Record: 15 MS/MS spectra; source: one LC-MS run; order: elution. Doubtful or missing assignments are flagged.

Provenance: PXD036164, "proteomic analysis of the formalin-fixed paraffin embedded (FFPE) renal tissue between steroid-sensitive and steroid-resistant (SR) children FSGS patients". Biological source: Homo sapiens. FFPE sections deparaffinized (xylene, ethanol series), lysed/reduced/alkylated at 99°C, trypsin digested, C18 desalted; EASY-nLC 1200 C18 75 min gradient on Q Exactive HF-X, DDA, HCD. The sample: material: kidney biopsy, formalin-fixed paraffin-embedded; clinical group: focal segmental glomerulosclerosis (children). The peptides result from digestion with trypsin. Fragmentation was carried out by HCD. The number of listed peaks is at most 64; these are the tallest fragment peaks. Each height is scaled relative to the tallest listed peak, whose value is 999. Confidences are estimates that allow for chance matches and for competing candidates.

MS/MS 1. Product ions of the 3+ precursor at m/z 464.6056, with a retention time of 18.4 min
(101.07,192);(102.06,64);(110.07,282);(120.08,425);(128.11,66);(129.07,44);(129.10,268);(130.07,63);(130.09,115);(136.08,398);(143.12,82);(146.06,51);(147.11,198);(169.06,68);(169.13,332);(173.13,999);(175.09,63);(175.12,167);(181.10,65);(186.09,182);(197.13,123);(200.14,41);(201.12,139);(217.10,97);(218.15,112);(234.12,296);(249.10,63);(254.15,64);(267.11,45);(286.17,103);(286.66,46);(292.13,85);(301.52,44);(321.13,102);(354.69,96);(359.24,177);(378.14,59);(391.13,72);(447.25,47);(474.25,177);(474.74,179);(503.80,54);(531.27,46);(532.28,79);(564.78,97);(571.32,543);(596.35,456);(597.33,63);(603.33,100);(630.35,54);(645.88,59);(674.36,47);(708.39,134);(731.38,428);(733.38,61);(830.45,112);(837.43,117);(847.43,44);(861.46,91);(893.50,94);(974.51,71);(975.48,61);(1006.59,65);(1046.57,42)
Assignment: no confident match

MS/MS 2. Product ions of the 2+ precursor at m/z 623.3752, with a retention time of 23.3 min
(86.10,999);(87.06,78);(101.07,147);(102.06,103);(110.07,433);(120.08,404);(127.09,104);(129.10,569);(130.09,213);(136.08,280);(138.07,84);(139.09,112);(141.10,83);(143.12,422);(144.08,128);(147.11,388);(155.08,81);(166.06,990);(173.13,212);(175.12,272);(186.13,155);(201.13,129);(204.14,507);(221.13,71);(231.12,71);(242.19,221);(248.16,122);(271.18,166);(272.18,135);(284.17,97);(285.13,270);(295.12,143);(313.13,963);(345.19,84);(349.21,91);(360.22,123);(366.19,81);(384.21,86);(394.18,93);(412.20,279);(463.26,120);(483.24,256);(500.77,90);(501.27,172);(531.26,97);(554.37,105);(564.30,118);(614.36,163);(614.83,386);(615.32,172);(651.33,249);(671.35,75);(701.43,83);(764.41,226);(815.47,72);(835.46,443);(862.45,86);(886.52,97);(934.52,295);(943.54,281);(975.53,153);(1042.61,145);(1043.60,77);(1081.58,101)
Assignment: GGK(me2)IGLFGGAGVGK (strong)
Fragment ions:
86.10 → imm. L/I
87.06 → a(2)+
120.08 → imm. F
129.10 → y(1)-H2O+
130.09 → y(1)-NH3+
147.11 → y(1)+
186.13 → y(2)-H2O+
204.14 → y(2)+
271.18 → b(3)+
360.22 → y(4)+
554.37 → b(6)+
614.36 → prec-H2O++
701.43 → b(7)+
815.47 → b(9)+
886.52 → b(10)+
943.54 → b(11)+
1042.61 → b(12)+

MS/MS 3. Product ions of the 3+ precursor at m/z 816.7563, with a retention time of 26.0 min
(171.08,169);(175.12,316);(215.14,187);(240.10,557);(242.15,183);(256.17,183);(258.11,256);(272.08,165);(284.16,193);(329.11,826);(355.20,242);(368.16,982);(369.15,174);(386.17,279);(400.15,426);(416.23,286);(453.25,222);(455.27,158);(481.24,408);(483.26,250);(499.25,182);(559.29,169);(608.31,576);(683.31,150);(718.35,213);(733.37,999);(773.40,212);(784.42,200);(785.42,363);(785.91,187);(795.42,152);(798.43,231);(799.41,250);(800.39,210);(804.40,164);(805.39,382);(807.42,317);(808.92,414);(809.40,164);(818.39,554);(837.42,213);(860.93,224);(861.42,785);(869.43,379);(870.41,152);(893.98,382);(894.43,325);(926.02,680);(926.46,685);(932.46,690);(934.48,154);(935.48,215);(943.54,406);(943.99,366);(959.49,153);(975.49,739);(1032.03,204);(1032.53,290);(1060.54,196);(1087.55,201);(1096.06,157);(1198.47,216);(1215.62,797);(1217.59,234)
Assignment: EQQIVIQSSGGLSK(me)DDIENM(ox)VK (very weak); else EQQIVIQSSGGLSKDDIE(me)NM(ox)VK (very weak); else EQQIVIQSSGGLSKDD(me)IENM(ox)VK (very weak); else EQQIVIQSSGGLSKD(me)DIENM(ox)VK (very weak)
The doubt is over which residue is modified.
Fragment ions for the leading candidate:
240.10 → b(2)-H2O+
258.11 → b(2)+
368.16 → b(3)-H2O+
386.17 → b(3)+
481.24 → b(4)-H2O+
499.25 → b(4)+
718.35 → y(13)++
784.42 → b(15)-NH3++
805.39 → y(15)++
837.42 → y(16)-CH4SO++
869.43 → y(16)++
975.49 → y(18)++
1032.03 → y(19)++
1032.53 → y(19)++ M+1
1087.55 → y(20)-NH3++
1096.06 → y(20)++

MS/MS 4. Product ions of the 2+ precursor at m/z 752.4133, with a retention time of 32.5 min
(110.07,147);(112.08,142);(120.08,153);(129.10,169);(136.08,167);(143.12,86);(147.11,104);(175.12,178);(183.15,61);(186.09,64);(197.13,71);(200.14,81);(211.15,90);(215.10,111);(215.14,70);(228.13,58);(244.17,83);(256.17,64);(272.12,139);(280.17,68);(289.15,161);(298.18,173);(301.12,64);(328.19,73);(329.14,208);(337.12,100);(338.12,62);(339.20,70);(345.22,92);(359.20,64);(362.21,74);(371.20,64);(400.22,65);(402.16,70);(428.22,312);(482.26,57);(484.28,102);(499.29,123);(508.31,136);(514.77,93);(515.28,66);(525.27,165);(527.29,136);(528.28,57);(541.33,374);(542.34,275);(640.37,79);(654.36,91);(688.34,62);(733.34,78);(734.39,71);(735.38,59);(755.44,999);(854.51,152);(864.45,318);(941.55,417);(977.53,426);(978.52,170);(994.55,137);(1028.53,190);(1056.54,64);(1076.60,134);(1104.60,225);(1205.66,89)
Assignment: VGDK(fo)VLLPEYGGTK (very weak)
Fragment ions:
129.10 → a(2)+
136.08 → imm. Y
147.11 → y(1)+
371.20 → internal DK(fo)V
400.22 → a(4)+
428.22 → b(4)+
499.29 → a(5)+
525.27 → y(5)+
527.29 → b(5)+
640.37 → b(6)+
864.45 → y(8)+
977.53 → y(9)+
1076.60 → y(10)+

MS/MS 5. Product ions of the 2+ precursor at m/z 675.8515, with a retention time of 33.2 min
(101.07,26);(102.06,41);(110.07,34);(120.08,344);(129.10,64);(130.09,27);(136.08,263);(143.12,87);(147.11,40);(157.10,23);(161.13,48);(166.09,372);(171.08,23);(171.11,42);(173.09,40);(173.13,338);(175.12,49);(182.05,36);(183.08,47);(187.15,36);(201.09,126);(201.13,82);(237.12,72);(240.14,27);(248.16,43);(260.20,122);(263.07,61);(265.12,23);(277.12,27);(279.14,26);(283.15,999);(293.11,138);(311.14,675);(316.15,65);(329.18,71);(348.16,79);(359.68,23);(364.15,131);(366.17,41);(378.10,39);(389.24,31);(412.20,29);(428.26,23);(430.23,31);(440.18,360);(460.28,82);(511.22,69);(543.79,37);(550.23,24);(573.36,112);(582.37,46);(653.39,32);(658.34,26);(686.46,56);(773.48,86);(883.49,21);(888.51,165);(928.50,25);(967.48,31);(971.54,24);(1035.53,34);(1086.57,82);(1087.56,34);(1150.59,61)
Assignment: SLDM(ox)DSIIAEVK(me) (weak); else SLDM(ox)DSIIAE(me)VK (very weak)
The doubt is over which residue is modified.
Fragment ions for the leading candidate:
102.06 → imm. E
143.12 → y(1)-H2O+
161.13 → y(1)+
173.13 → a(2)+
201.13 → b(2)+
260.20 → y(2)+
316.15 → b(3)+
378.10 → internal DM(ox)D
389.24 → y(3)+
460.28 → y(4)+
573.36 → y(5)+
686.46 → y(6)+
773.48 → y(7)+
888.51 → y(8)+
971.54 → y(9)-CH4SO+
1035.53 → y(9)+
1086.57 → y(10)-CH4SO+
1150.59 → y(10)+

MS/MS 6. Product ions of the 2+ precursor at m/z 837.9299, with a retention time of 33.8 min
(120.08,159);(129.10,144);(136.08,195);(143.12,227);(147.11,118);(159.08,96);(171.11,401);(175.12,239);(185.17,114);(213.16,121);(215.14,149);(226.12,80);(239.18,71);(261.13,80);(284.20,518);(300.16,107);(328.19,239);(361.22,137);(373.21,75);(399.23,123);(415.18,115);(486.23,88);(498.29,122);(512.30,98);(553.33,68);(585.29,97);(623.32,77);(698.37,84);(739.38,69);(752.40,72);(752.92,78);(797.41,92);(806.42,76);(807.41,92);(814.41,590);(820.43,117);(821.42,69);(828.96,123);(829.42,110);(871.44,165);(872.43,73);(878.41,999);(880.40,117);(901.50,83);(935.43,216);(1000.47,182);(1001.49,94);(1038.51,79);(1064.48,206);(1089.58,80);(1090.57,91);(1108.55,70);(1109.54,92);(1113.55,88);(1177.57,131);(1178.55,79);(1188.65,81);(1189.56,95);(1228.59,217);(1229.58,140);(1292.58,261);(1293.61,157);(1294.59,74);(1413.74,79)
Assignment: AVLVDLE(cam)P(ox)GTMDSVR (weak); else AVLVDLE(cam)PGTM(ox)DSVR (very weak)
The doubt is over which residue is modified.
Fragment ions for the leading candidate:
143.12 → a(2)+
171.11 → b(2)+
175.12 → y(1)+
284.20 → b(3)+
328.19 → internal LVD
361.22 → y(3)+
498.29 → b(5)+
829.42 → prec-NH3++
878.41 → y(8)+
1064.48 → y(9)+
1177.57 → y(10)+
1292.58 → y(11)+

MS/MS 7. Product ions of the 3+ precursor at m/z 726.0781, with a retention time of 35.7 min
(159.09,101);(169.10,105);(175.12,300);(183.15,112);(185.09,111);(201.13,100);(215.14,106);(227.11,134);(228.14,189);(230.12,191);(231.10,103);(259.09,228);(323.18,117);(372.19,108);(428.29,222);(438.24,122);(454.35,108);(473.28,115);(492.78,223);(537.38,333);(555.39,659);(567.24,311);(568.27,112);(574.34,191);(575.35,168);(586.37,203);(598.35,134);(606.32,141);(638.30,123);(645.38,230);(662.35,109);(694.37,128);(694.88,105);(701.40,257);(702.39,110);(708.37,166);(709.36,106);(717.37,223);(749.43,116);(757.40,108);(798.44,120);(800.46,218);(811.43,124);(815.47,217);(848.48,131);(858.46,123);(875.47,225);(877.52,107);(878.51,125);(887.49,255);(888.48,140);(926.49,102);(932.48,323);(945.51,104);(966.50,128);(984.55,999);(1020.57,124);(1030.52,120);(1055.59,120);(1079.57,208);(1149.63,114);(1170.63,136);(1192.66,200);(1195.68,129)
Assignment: K(me2)ILATPPQEDAPSVDIANIR (moderate)
Fragment ions:
175.12 → y(1)+
183.15 → b(3)-H2O++
454.35 → b(4)+
473.28 → y(4)+
492.78 → y(9)++
537.38 → b(5)-H2O+
555.39 → b(5)+
567.24 → internal PPQED
586.37 → y(5)+
701.40 → y(6)+
800.46 → y(7)+
811.43 → y(15)++
887.49 → y(8)+
945.51 → y(18)-NH3++
984.55 → y(9)+
1055.59 → y(10)+
1170.63 → y(11)+
1192.66 → b(11)+

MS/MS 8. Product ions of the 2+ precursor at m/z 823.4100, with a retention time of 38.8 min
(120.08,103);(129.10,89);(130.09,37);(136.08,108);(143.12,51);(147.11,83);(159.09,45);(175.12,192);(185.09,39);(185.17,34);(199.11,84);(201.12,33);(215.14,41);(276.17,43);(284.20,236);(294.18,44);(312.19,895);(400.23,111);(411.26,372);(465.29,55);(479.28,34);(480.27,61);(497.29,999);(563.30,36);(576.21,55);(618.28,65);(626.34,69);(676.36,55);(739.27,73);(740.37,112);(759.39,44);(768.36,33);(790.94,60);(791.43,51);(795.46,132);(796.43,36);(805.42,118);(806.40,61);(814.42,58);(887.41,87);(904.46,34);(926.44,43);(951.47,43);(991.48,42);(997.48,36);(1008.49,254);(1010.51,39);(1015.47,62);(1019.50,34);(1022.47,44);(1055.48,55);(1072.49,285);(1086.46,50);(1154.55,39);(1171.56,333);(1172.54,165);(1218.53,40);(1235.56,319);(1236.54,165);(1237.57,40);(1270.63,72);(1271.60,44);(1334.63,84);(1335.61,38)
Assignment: (fo)-VALVYGQM(ox)NEPPGAR (strong)
Fragment ions:
136.08 → imm. Y
175.12 → y(1)+
199.11 → b(2)+
284.20 → a(3)+
294.18 → b(3)-H2O+
312.19 → b(3)+
400.23 → y(4)+
411.26 → b(4)+
480.27 → y(5)-NH3+
497.29 → y(5)+
618.28 → y(11)++
626.34 → y(6)+
740.37 → y(7)+
814.42 → prec-H2O++
887.41 → y(8)+
951.47 → y(9)-CH4SO+
1008.49 → y(10)-CH4SO+
1015.47 → y(9)+
1072.49 → y(10)+
1171.56 → y(11)-CH4SO+
1218.53 → y(11)-NH3+
1235.56 → y(11)+
1270.63 → y(12)-CH4SO+
1334.63 → y(12)+

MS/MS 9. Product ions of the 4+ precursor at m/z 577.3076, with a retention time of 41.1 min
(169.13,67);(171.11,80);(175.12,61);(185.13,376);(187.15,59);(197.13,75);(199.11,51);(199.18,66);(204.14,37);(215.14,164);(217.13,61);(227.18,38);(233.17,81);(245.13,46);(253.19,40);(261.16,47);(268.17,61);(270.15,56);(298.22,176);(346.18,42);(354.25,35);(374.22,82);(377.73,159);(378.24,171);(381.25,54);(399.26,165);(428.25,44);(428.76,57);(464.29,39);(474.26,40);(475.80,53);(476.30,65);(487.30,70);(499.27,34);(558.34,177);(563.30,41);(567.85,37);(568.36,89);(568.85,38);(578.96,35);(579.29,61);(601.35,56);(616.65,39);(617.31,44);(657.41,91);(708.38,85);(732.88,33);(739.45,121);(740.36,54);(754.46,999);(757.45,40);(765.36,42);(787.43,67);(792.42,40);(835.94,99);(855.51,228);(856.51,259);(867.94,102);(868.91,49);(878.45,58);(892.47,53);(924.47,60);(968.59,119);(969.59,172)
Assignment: TPFLLSGTSYK(me2)DLM(ox)PHDLAR (very weak)
Fragment ions:
171.11 → a(2)+
175.12 → y(1)+
199.11 → b(2)+
346.18 → b(3)+
474.26 → y(4)+
578.96 → y(15)+++
616.65 → y(16)+++
708.38 → y(6)+
867.94 → y(15)++
892.47 → y(16)-CH4SO++
924.47 → y(16)++

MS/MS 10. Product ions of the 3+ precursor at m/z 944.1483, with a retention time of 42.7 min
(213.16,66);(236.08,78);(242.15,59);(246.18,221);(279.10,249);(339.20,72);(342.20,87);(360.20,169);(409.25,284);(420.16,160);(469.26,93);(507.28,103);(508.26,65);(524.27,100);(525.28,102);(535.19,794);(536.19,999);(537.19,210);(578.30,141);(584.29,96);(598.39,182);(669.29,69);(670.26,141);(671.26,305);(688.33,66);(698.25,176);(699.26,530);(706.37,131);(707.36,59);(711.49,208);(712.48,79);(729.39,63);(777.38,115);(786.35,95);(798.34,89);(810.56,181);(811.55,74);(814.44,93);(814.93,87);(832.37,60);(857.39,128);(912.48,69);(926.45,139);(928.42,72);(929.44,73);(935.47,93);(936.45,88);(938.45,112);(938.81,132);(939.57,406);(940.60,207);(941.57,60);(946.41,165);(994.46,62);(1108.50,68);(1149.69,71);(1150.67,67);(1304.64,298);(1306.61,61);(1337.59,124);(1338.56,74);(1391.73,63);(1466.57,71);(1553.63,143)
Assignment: K(me2)TVAGIIVEPIQSEGGDNHASDDFFR (very weak)
Fragment ions:
469.26 → y(3)+
584.29 → y(4)+
598.39 → b(6)+
669.29 → y(12)++
711.49 → b(7)+
786.35 → y(6)+
810.56 → b(8)+
857.39 → y(7)+
938.45 → prec-NH3+++
946.41 → y(17)++
994.46 → y(8)+
1108.50 → y(9)+
1337.59 → y(12)+
1466.57 → y(13)+
1553.63 → y(14)+

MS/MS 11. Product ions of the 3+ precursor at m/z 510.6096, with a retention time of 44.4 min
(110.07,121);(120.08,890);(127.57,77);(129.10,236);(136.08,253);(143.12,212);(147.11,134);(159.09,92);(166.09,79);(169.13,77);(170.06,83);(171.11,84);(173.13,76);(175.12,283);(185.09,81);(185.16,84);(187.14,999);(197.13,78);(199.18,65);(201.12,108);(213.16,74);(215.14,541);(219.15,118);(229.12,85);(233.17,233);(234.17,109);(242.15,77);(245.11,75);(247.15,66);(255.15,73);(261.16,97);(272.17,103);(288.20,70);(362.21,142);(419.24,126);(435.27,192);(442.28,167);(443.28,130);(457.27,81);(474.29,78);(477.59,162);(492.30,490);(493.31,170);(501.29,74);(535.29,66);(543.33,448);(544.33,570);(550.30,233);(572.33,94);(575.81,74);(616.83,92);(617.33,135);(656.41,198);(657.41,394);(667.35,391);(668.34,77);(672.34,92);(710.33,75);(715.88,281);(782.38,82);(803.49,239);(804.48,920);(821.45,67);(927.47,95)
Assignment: VPTYK(me)DYVDLFR (strong)
Fragment ions:
120.08 → imm. F
136.08 → imm. Y
169.13 → a(2)+
175.12 → y(1)+
197.13 → b(2)+
435.27 → y(3)+
477.59 → y(11)+++
535.29 → y(8)++
550.30 → y(4)+
616.83 → y(9)++
617.33 → y(9)++ M+1
667.35 → y(10)++
715.88 → y(11)++
782.38 → internal PTYK(me)DY
927.47 → y(7)+

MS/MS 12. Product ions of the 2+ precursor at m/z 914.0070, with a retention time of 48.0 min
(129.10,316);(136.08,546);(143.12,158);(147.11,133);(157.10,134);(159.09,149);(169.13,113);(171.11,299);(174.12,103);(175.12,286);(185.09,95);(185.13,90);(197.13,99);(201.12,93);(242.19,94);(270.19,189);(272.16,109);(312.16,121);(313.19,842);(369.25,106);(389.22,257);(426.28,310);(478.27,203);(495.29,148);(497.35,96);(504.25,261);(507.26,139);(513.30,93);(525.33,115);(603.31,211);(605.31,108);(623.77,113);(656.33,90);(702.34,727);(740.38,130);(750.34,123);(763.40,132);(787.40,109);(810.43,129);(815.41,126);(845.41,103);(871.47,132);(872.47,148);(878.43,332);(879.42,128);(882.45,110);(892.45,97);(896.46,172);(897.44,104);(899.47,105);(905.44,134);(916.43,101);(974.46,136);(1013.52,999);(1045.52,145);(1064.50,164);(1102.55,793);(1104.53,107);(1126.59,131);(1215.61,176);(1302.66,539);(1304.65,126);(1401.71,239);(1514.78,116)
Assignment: GVK(fo)LVSIGAEEIVDGNAK (strong)
Fragment ions:
129.10 → a(2)+
147.11 → y(1)+
157.10 → b(2)+
201.12 → y(2)-NH3+
313.19 → b(3)+
369.25 → internal VK(fo)L
389.22 → y(4)+
426.28 → b(4)+
504.25 → y(5)+
525.33 → b(5)+
603.31 → y(6)+
974.46 → y(9)+
1045.52 → y(10)+
1102.55 → y(11)+
1215.61 → y(12)+
1302.66 → y(13)+
1401.71 → y(14)+
1514.78 → y(15)+

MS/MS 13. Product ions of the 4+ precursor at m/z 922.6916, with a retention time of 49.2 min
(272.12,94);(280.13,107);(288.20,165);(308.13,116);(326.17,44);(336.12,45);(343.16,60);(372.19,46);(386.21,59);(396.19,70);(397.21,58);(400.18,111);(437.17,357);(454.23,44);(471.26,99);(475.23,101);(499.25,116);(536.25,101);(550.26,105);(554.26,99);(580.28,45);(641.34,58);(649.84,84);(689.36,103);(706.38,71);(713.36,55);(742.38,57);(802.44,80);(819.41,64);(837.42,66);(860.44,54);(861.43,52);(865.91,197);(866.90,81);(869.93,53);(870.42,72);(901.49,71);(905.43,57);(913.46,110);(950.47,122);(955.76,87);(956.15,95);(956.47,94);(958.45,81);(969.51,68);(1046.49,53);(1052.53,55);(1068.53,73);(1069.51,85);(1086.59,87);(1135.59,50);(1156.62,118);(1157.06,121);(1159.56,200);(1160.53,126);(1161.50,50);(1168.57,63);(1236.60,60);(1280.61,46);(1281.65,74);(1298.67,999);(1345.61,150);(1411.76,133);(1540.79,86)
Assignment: LDSEQEM(ox)AMAASSSSVEKSYELPDGQVITIGNER (very weak); else LDSEQEMAM(ox)AASSSSVEKSYELPDGQVITIGNER (very weak)
The doubt is over which residue is modified.
Fragment ions for the leading candidate:
326.17 → internal LPD
386.21 → internal TIGN
400.18 → internal DGQV
475.23 → y(4)+
649.84 → y(12)++
689.36 → y(6)+
706.38 → y(13)++
802.44 → y(7)+
901.49 → y(8)+
1086.59 → y(10)+
1281.65 → y(12)-NH3+
1298.67 → y(12)+
1411.76 → y(13)+
1540.79 → y(14)+

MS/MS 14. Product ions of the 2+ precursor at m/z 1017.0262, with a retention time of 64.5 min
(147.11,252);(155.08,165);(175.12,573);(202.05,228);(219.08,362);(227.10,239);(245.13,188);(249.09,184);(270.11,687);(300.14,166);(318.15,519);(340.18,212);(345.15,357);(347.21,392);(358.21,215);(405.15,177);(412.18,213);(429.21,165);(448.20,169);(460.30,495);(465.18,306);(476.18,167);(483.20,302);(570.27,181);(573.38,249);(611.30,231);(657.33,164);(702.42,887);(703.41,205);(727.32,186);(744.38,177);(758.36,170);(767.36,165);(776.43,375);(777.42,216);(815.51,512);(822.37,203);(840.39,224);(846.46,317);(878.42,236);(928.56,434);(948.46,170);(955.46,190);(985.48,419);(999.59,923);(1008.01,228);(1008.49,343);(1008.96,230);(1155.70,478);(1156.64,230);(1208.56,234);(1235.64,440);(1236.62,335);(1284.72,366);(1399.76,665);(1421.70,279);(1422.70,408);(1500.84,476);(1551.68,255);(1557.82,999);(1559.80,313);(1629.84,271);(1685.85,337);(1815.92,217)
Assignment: AM(ox)EGAGTDEK(fo)ALIEILATR (strong)
Fragment ions:
155.08 → b(2)-CH4SO+
175.12 → y(1)+
219.08 → b(2)+
347.21 → y(3)+
405.15 → b(4)+
476.18 → b(5)+
573.38 → y(5)+
702.42 → y(6)+
815.51 → y(7)+
1008.01 → prec-H2O++
1008.49 → prec-NH3++
1155.70 → y(10)+
1399.76 → y(12)+
1500.84 → y(13)+
1557.82 → y(14)+

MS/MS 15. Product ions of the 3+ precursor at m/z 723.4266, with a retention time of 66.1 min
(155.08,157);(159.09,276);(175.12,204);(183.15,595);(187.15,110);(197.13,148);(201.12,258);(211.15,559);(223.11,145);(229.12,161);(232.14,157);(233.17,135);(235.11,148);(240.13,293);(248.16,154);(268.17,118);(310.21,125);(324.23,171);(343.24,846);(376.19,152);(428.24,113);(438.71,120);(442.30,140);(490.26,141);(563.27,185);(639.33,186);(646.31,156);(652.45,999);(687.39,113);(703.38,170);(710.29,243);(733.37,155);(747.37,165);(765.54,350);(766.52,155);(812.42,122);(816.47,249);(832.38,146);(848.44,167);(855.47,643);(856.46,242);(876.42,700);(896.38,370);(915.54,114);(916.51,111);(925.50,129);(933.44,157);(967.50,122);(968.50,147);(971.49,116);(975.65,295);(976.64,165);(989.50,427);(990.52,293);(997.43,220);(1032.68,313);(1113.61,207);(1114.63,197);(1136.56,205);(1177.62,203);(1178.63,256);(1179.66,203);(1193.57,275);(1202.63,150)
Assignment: TK(me)VM(ox)QEEIFGPILPIVPVK (moderate); else TKVM(ox)QE(me)EIFGPILPIVPVK (very weak)
The doubt is over which residue is modified.
Fragment ions for the leading candidate:
310.21 → internal PIV
324.23 → internal PIL
343.24 → b(3)+
438.71 → b(7)++
442.30 → y(4)+
490.26 → b(4)+
652.45 → y(6)+
747.37 → b(6)+
812.42 → b(7)-CH4SO+
855.47 → b(15)-NH3++
876.42 → b(7)+
925.50 → b(8)-CH4SO+
971.49 → b(8)-H2O+
975.65 → y(9)+
989.50 → b(8)+
1032.68 → y(10)+
1136.56 → b(9)+
1193.57 → b(10)+